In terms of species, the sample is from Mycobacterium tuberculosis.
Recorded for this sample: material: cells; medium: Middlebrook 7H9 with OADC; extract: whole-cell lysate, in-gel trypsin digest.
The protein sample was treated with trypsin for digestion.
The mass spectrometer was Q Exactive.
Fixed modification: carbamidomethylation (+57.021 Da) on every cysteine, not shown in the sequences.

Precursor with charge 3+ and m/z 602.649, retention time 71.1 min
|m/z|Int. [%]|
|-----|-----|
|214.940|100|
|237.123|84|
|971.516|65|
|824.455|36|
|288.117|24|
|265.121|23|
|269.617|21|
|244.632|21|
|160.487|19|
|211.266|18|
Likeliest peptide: TYVATDAIFGVGHIWR
Probability correct: 0.60
Other candidates: nothing close
Fragment assignments:
m/z 237.123: a2
m/z 265.121: b2
m/z 288.117: int(ATD)
m/z 824.455: y7
m/z 971.516: y8